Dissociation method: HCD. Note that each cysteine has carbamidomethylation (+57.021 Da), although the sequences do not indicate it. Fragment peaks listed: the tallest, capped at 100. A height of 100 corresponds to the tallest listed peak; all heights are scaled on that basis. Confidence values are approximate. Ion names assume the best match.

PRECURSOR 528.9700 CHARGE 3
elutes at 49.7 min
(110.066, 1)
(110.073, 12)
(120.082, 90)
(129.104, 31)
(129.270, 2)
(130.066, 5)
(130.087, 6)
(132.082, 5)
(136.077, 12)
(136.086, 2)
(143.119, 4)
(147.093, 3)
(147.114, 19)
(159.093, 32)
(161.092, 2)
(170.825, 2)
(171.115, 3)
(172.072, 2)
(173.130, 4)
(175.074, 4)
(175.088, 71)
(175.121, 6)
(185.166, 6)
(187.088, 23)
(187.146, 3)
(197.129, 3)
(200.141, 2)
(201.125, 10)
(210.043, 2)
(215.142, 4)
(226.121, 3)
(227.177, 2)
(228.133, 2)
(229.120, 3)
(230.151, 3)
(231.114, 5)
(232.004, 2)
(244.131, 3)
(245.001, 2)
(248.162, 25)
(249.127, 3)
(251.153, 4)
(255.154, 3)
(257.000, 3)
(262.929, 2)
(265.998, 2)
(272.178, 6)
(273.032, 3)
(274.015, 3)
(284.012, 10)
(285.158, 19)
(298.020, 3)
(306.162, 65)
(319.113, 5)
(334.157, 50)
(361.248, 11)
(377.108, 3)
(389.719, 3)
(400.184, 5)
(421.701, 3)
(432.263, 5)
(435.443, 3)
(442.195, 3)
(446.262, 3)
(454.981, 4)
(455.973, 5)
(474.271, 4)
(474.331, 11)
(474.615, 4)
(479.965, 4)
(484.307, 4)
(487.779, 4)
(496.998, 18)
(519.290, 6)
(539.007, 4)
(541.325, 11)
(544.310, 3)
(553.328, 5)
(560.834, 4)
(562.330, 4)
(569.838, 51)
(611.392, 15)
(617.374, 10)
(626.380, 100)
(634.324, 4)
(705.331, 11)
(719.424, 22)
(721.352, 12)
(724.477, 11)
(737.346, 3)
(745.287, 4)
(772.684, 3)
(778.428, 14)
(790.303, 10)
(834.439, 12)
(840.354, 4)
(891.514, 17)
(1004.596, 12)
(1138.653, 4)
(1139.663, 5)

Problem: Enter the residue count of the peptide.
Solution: 13 residues.

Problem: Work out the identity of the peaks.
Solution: 147.114 y1, 248.162 y2, 361.248 y3, 474.331 y4, 611.392 y5, 724.477 y6, 484.307 y8++, 541.325 y9++, 569.838 y10++, 626.380 y11++, 719.424 y12++, 334.157 b2, 129.104 y1-H2O, 130.087 y1-NH3, 230.151 y2-H2O, 560.834 y10-H2O++, 617.374 y11-H2O++, 306.162 a2, 143.119 LG-CO internal, 171.115 LG internal, 172.072 GN internal, 187.146 LT-CO internal, 197.129 LT-H2O internal, 215.142 LT internal, 227.177 LL internal, 244.131 DK internal, 251.153 IH internal, 285.158 LGN internal, 400.184 LGND internal, 110.073 imm(H), 120.082 imm(F), 159.093 imm(W)

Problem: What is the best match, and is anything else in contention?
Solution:
  FWLGNDKIHLLTK | confident

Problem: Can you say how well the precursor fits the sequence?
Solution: Compared with the calculated m/z (528.9681), the error amounts to +3.6 ppm.